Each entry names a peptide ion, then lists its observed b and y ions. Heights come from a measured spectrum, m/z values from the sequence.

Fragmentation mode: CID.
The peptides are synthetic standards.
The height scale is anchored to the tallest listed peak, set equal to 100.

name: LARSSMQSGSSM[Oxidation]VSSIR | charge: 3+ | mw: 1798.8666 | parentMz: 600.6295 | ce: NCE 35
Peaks
    171.118 <2> [b3++]
    175.119 <11> [y1]
    185.128 <6> [b2]
    188.121 <1> [y3++]
    258.150 <7> [b5++]
    281.171 <8> [y5++]
    288.203 <14> [y2]
    323.671 <7> [b6++]
    341.230 <21> [b3]
    354.689 <8> [y6++]
    375.235 <64> [y3]
    398.205 <37> [y7++]
    428.262 <52> [b4]
    431.216 <24> [b8++]
    441.721 <16> [y8++]
    459.727 <11> [b9++]
    462.267 <100> [y4]
    470.232 <20> [y9++]
    503.243 <28> [b10++]
    513.748 <29> [y10++]
    515.294 <29> [b5]
    546.759 <7> [b11++]
    561.336 <78> [y5]
    577.777 <39> [y11++]
    620.276 <27> [b12++]
    643.297 <11> [y12++]
    646.334 <21> [b6]
    669.811 <47> [b13++]
    708.371 <36> [y6]
    713.327 <78> [b14++]
    730.329 <1> [y14++]
    756.843 <13> [b15++]
    774.393 <33> [b7]
    795.403 <38> [y7]
    808.380 <19> [y15++]
    813.385 <30> [b16++]
    843.898 <12> [y16++]
    861.425 <15> [b8]
    882.435 <24> [y8]
    918.446 <17> [b9]
    939.456 <16> [y9]
    1005.478 <11> [b10]
    1026.488 <18> [y10]
    1092.510 <2> [b11]

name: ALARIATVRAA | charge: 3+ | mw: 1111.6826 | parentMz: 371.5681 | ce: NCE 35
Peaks
    159.100 <1> [y3++]
    161.092 <1> [y2]
    185.128 <17> [b2]
    206.637 <1> [b4++]
    208.634 <1> [y4++]
    256.166 <1> [b3]
    259.158 <3> [y5++]
    263.179 <1> [b5++]
    294.677 <1> [y6++]
    298.698 <12> [b6++]
    317.193 <1> [y3]
    349.221 <3> [b7++]
    351.219 <1> [y7++]
    398.756 <1> [b8++]
    412.267 <2> [b4]
    416.262 <3> [y4]
    429.269 <3> [y8++]
    464.788 <100> [y9++]
    476.806 <1> [b9++]
    512.325 <3> [b10++]
    517.309 <12> [y5]
    521.330 <7> [y10++]
    525.351 <1> [b5]
    588.346 <1> [y6]
    596.388 <2> [b6]
    697.436 <1> [b7]
    701.430 <1> [y7]
    796.504 <1> [b8]

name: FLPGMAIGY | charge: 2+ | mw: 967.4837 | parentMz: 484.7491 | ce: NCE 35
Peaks
    182.081 <21> [y1]
    239.103 <40> [y2]
    261.160 <6> [b2]
    352.187 <13> [y3]
    358.213 <1> [b3]
    415.234 <3> [b4]
    423.224 <88> [y4]
    546.274 <100> [b5]
    554.264 <1> [y5]
    611.286 <2> [y6]
    617.312 <13> [b6]
    708.339 <11> [y7]
    730.396 <68> [b7]
    787.417 <19> [b8]
    821.423 <1> [y8]

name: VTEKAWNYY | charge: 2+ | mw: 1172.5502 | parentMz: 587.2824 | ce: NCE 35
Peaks
    182.081 <22> [y1]
    201.123 <10> [b2]
    265.153 <1> [b5++]
    330.166 <3> [b3]
    345.145 <44> [y2]
    358.192 <1> [b6++]
    415.214 <6> [b7++]
    422.703 <1> [y6++]
    458.261 <11> [b4]
    459.187 <25> [y3]
    496.745 <80> [b8++]
    529.298 <20> [b5]
    537.748 <5> [y8++]
    645.267 <15> [y4]
    715.377 <57> [b6]
    716.304 <21> [y5]
    829.420 <73> [b7]
    844.399 <9> [y6]
    973.441 <37> [y7]
    992.484 <100> [b8]
    1074.489 <5> [y8]

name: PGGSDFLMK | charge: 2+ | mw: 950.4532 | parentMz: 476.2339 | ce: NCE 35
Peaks
    147.113 <5> [y1]
    155.081 <7> [b2]
    212.103 <3> [b3]
    269.657 <1> [y4++]
    278.153 <14> [y2]
    299.135 <4> [b4]
    327.170 <1> [y5++]
    391.237 <5> [y3]
    399.197 <1> [y7++]
    414.162 <41> [b5]
    427.707 <1> [y8++]
    538.306 <48> [y4]
    561.230 <5> [b6]
    653.333 <7> [y5]
    674.314 <14> [b7]
    740.365 <6> [y6]
    797.386 <47> [y7]
    805.355 <11> [b8]
    854.408 <100> [y8]

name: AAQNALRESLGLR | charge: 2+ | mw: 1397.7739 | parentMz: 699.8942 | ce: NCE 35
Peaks
    271.140 <6> [b3]
    288.203 <4> [y2]
    337.695 <1> [y6++]
    345.224 <16> [y3]
    363.206 <1> [b7++]
    385.183 <7> [b4]
    415.746 <2> [y7++]
    427.728 <1> [b8++]
    456.220 <15> [b5]
    458.309 <15> [y4]
    471.244 <3> [b9++]
    472.288 <5> [y8++]
    507.806 <10> [y9++]
    527.786 <5> [b10++]
    545.341 <100> [y5]
    556.296 <12> [b11++]
    564.828 <12> [y10++]
    569.304 <6> [b6]
    612.838 <4> [b12++]
    628.857 <11> [y11++]
    664.376 <4> [y12++]
    674.383 <57> [y6]
    725.405 <23> [b7]
    830.484 <3> [y7]
    854.448 <56> [b8]
    941.480 <17> [b9]
    943.568 <2> [y8]
    1014.605 <2> [y9]
    1054.564 <37> [b10]
    1111.585 <55> [b11]
    1128.648 <2> [y10]
    1224.670 <61> [b12]

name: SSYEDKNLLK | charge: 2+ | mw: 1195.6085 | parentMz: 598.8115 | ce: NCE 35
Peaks
    175.071 <1> [b2]
    260.197 <9> [y2]
    308.213 <1> [y5++]
    338.135 <4> [b3]
    365.727 <1> [y6++]
    373.281 <5> [y3]
    412.675 <1> [b7++]
    430.248 <1> [y7++]
    467.177 <5> [b4]
    469.217 <5> [b8++]
    487.324 <15> [y4]
    511.779 <100> [y8++]
    555.295 <25> [y9++]
    582.204 <17> [b5]
    615.419 <31> [y5]
    710.299 <4> [b6]
    730.446 <37> [y6]
    824.342 <9> [b7]
    859.488 <39> [y7]
    937.426 <26> [b8]
    1022.552 <18> [y8]
    1050.510 <35> [b9]
    1109.584 <1> [y9]

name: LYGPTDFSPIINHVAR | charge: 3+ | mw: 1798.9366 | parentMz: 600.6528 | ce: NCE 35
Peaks
    173.116 <1> [y3++]
    175.119 <1> [y1]
    241.645 <1> [y4++]
    246.156 <1> [y2]
    277.155 <5> [b2]
    298.667 <1> [y5++]
    334.176 <2> [b3]
    345.224 <1> [y3]
    355.209 <1> [y6++]
    411.751 <1> [y7++]
    431.229 <1> [b4]
    460.277 <2> [y8++]
    482.283 <1> [y4]
    503.793 <3> [y9++]
    532.277 <1> [b5]
    577.327 <5> [y10++]
    596.326 <1> [y5]
    634.841 <2> [y11++]
    647.304 <1> [b6]
    685.365 <3> [y12++]
    709.410 <1> [y6]
    728.367 <1> [b13++]
    733.891 <14> [y13++]
    762.402 <100> [y14++]
    777.901 <1> [b14++]
    794.372 <1> [b7]
    813.420 <1> [b15++]
    822.494 <1> [y7]
    843.934 <8> [y15++]
    881.404 <1> [b8]
    919.547 <2> [y8]
    978.457 <1> [b9]
    1006.579 <1> [y9]
    1091.541 <1> [b10]
    1153.648 <1> [y10]
    1204.625 <1> [b11]
    1268.675 <1> [y11]
    1318.668 <1> [b12]
    1369.722 <1> [y12]

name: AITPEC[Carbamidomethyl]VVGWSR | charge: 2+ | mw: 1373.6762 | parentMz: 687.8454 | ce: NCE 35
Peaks
    262.151 <5> [y2]
    286.176 <9> [b3]
    352.198 <1> [y6++]
    383.229 <1> [b4]
    448.230 <3> [y3]
    496.735 <1> [y8++]
    505.252 <15> [y4]
    512.271 <1> [b5]
    545.261 <100> [y9++]
    595.785 <84> [y10++]
    604.320 <7> [y5]
    652.327 <1> [y11++]
    672.302 <1> [b6]
    703.389 <2> [y6]
    771.371 <4> [b7]
    863.419 <5> [y7]
    870.439 <10> [b8]
    927.460 <3> [b9]
    992.462 <2> [y8]
    1089.515 <47> [y9]
    1113.540 <12> [b10]
    1190.562 <12> [y10]
    1200.572 <1> [b11]

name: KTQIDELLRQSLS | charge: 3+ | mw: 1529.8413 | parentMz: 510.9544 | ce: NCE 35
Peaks
    219.134 <1> [y2]
    230.150 <1> [b2]
    236.150 <1> [b4++]
    293.663 <1> [b5++]
    295.666 <1> [y5++]
    306.166 <1> [y3]
    352.208 <1> [y6++]
    358.185 <1> [b6++]
    358.208 <1> [b3]
    408.751 <1> [y7++]
    414.727 <1> [b7++]
    434.225 <1> [y4]
    471.269 <2> [b8++]
    471.293 <2> [b4]
    473.272 <2> [y8++]
    530.785 <1> [y9++]
    549.319 <2> [b9++]
    586.320 <1> [b5]
    587.327 <1> [y10++]
    590.326 <1> [y5]
    613.349 <2> [b10++]
    651.357 <1> [y11++]
    656.865 <11> [b11++]
    701.880 <1> [y12++]
    703.410 <1> [y6]
    713.407 <100> [b12++]
    715.362 <3> [b6]
    816.494 <1> [y7]
    828.446 <1> [b7]
    941.530 <1> [b8]
    945.536 <1> [y8]
    1060.563 <1> [y9]
    1097.631 <1> [b9]

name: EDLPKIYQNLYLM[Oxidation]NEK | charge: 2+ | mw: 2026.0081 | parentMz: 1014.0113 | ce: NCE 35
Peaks
    358.161 <1> [b3]
    390.198 <4> [y3]
    455.214 <1> [b4]
    494.261 <1> [b8++]
    537.234 <9> [y4]
    551.282 <1> [b9++]
    583.309 <2> [b5]
    607.824 <1> [b10++]
    650.318 <15> [y5]
    666.319 <1> [y10++]
    689.356 <1> [b11++]
    696.393 <15> [b6]
    722.861 <1> [y11++]
    786.908 <7> [y12++]
    813.381 <19> [y6]
    819.416 <2> [b13++]
    835.435 <100> [y13++]
    876.437 <1> [b14++]
    926.465 <7> [y7]
    940.959 <10> [b15++]
    987.515 <7> [b8]
    1040.508 <13> [y8]
    1101.557 <3> [b9]
    1168.567 <14> [y9]
    1214.642 <7> [b10]
    1331.630 <54> [y10]
    1377.705 <8> [b11]
    1444.714 <19> [y11]
    1490.789 <8> [b12]
    1572.809 <2> [y12]
    1637.824 <4> [b13]
    1669.862 <3> [y13]
    1751.867 <1> [b14]
    1782.946 <1> [y14]
    1880.910 <2> [b15]
    1897.973 <1> [y15]